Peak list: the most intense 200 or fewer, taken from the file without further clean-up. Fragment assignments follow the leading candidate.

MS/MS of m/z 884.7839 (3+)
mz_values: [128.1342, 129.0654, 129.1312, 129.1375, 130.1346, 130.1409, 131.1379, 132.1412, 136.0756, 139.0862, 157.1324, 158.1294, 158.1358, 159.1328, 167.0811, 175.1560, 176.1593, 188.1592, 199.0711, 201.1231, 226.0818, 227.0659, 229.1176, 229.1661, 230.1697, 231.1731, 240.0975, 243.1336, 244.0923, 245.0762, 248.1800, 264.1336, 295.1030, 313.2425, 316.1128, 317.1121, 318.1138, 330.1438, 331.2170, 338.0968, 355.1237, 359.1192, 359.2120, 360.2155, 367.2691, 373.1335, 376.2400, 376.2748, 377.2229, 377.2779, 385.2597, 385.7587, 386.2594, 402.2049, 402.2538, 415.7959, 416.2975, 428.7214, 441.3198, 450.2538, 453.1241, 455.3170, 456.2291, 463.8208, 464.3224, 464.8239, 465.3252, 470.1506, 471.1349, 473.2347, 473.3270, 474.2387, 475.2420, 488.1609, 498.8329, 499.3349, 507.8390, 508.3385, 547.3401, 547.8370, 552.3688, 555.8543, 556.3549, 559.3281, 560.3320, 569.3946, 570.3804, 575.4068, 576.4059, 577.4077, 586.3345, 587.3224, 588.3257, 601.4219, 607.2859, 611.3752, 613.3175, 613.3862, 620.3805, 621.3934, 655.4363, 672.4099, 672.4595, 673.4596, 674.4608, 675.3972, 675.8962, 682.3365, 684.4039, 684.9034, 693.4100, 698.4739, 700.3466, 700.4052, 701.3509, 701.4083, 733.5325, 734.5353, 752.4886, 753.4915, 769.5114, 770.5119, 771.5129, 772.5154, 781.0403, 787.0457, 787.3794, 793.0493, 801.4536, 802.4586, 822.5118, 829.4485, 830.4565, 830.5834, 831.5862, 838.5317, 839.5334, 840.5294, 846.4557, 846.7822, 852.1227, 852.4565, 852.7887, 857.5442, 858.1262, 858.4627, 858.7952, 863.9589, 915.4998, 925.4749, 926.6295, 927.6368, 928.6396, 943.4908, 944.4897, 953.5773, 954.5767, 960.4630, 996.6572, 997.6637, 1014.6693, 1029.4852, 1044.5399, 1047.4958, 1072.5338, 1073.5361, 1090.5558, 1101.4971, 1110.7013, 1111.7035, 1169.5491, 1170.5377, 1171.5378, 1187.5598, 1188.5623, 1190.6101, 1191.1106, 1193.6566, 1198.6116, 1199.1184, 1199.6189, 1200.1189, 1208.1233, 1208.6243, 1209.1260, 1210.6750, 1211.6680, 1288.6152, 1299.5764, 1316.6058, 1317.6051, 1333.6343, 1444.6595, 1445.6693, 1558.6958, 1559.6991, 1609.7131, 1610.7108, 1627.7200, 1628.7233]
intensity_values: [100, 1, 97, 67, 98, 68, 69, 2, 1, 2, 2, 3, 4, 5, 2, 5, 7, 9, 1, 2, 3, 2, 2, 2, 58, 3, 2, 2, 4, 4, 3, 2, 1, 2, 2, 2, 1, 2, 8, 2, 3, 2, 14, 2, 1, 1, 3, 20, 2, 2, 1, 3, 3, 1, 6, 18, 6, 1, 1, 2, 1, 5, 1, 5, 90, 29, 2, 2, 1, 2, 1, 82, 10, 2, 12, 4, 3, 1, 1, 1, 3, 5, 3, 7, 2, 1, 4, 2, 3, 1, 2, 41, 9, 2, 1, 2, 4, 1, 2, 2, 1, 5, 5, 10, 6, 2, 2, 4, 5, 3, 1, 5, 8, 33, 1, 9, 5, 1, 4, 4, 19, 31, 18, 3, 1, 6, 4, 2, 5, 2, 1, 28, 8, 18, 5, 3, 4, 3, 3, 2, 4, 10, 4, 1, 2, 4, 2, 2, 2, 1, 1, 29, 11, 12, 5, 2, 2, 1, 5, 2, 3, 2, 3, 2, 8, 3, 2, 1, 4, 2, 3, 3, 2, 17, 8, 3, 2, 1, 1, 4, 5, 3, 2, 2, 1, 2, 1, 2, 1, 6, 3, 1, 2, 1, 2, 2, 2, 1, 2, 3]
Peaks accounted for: 376.2748 (y1) | 733.5325 (y2) | 367.2691 (y2++) | 830.5834 (y3) | 415.7959 (y3++) | 927.6368 (y4) | 464.3224 (y4++) | 359.2120 (b1) | 474.2387 (b2) | 587.3224 (b3) | 700.4052 (b4) | 829.4485 (b5) | 943.4908 (b6) | 1072.5338 (b7) | 1187.5598 (b8) | 1316.6058 (b9) | 1444.6595 (b10) | 1558.6958 (b11) | 996.6572 (y5-H3PO4) | 498.8329 (y5-H3PO4++) | 1110.7013 (y6-H3PO4) | 555.8543 (y6-H3PO4++) | 684.4039 (y8-H3PO4++) | 456.2291 (b2-H2O) | 925.4749 (b6-H2O) | 1169.5491 (b8-H2O) | 1170.5377 (b8-NH3) | 1299.5764 (b9-NH3) | 1627.7200 (b12-H3PO4) | 331.2170 (a1) | 559.3281 (a3) | 672.4099 (a4) | 801.4536 (a5) | 915.4998 (a6) | 1044.5399 (a7) | 1288.6152 (a9) | 852.1227 (prec-H3PO4+++) | 201.1231 (internal-DI-CO) | 226.0818 (internal-EN-H2O) | 227.0659 (internal-ED-H2O) | 229.1176 (internal-DI) | 243.1336 (internal-LE) | 244.0923 (internal-EN) | 245.0762 (internal-ED) | 355.1237 (internal-ENE-H2O) | 359.1192 (internal-NED) | 373.1335 (internal-ENE) | 455.3170 (internal-PK[TMT6plex]) | 488.1609 (internal-ENED) | 552.3688 (internal-PPK[TMT6plex]) | 230.1697 (intact tag) | 128.1342 (reporter) | 129.1312 (reporter) | 129.1375 (reporter) | 130.1346 (reporter) | 130.1409 (reporter) | 131.1379 (reporter) | 132.1412 (reporter iso1) | 231.1731 (intact tag iso1) | 360.2155 (b1 iso1) | 377.2779 (y1 iso1) | 416.2975 (y3++ iso1) | 464.8239 (y4++ iso1) | 465.3252 (y4++ iso2) | 475.2420 (b2 iso1) | 499.3349 (y5-H3PO4++ iso1) | 556.3549 (y6-H3PO4++ iso1) | 560.3320 (a3 iso1) | 588.3257 (b3 iso1) | 684.9034 (y8-H3PO4++ iso1) | 701.4083 (b4 iso1) | 734.5353 (y2 iso1) | 802.4586 (a5 iso1) | 830.4565 (b5 iso1) | 831.5862 (y3 iso1) | 852.4565 (prec-H3PO4+++ iso1) | 852.7887 (prec-H3PO4+++ iso2) | 928.6396 (y4 iso1) | 944.4897 (b6 iso1) | 997.6637 (y5-H3PO4 iso1) | 1073.5361 (b7 iso1) | 1111.7035 (y6-H3PO4 iso1) | 1171.5378 (b8-NH3 iso1) | 1188.5623 (b8 iso1) | 1317.6051 (b9 iso1) | 1445.6693 (b10 iso1) | 1559.6991 (b11 iso1) | 1628.7233 (b12-H3PO4 iso1)
Leading candidate: [TMT6plex]-EDILENEDEQNS[Phospho]PPK[TMT6plex]K[TMT6plex]
Reliability: high
Modified residues: a TMT 6/10/11-plex tag on the N-terminus, phosphorylation on S12, a TMT 6/10/11-plex tag on K15 and a TMT 6/10/11-plex tag on K16; Elemental formula: C102[13C]12H186N24[15N]3O42P; Precursor mass error: -0.0 ppm; Matched intensity: 78%; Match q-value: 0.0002; Source protein: Sister chromatid cohesion protein PDS5 homolog B (PDS5B, Q9NTI5); Taxon: Homo sapiens; Measured neutral mass: 2651.330 Da; Order taken from the database: none

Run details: Species of origin: Homo sapiens. The digest was prepared with trypsin. Note that the instrument was Q Exactive.